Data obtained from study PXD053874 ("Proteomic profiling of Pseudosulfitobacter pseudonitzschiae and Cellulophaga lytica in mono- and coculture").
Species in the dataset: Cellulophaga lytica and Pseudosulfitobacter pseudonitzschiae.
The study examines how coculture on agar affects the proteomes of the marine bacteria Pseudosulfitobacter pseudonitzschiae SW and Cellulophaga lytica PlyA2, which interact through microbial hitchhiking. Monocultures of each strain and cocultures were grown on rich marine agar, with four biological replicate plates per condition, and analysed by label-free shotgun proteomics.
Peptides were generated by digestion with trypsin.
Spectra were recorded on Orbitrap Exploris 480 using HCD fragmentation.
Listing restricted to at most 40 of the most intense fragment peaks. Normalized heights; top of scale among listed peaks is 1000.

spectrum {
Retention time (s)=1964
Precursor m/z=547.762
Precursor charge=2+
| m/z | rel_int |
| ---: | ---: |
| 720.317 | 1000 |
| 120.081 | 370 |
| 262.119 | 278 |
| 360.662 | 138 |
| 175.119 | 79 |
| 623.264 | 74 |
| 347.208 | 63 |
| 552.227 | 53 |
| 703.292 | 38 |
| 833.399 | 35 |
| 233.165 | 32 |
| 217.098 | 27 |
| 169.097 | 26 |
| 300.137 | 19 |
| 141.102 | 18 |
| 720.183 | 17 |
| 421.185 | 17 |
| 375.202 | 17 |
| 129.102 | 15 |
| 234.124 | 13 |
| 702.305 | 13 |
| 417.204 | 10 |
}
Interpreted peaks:
ion	m/z
y1	175.119
y3	421.185
y4	552.227
y5	623.264
y6	720.317
y6^2	360.662
y7	833.399
y7^2	417.204
b3	262.119
b4	375.202
y6-H2O	702.305
y6-NH3	703.292
a3	234.124
a4	347.208
int. PA-CO	141.102
int. PA	169.097
int. PAM	300.137
imm. F	120.081
Proposed sequence: GGFIPAMMDR, 99%
PTMs: none; Elemental formula: C47H75N13O13S2; Theoretical neutral mass: 1093.5049 Da; Share of listed intensity explained: 96%; Protein: Fumarate reductase/succinate dehydrogenase flavoprotein domain protein (Celly_2588, F0RIR1); Location: 332-341; Protein's organism: Cellulophaga lytica; Precursor neutral mass: 1093.509 Da; Residues the ladder does not order: G1-F3, M8-D9